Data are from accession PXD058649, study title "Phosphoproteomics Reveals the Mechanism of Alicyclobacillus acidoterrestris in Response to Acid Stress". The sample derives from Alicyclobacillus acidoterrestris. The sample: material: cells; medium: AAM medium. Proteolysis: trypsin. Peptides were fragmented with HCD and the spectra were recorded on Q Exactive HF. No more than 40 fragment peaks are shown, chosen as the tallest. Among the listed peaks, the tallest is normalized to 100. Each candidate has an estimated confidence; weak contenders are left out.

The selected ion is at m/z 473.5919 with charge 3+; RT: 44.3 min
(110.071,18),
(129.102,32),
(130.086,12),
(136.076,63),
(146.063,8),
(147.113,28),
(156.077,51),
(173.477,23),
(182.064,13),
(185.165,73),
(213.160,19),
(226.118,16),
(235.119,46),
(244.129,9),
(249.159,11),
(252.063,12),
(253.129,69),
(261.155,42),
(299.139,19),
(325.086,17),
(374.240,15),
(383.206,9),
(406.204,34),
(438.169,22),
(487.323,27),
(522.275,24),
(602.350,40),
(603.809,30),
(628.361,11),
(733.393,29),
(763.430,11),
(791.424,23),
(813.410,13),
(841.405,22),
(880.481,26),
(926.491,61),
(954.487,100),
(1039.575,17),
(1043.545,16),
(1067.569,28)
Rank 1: VLYYAVRGMLPH (fairly confident, 90%)
Modified residues: none; Elemental formula: C67H103N17O15S; Mass error: -0.1 ppm; Share of listed intensity explained: 38%; Cleavages seen: 5 of 11; From protein: Large ribosomal subunit protein uL13 (rplM, T0D837); Location: 101-112; Protein's organism: Alicyclobacillus acidoterrestris; Measured neutral mass: 1417.754 Da; Order not fixed by the main ion series: V1-L2, A5-L10
Assignments:
H immonium	110.071
Y immonium	136.076
y1	156.077
a2	185.165
b2	213.160
y2-H2O	235.119
y2	253.129
y9++	522.275
y10++	603.809
y8	880.481
y9	1043.545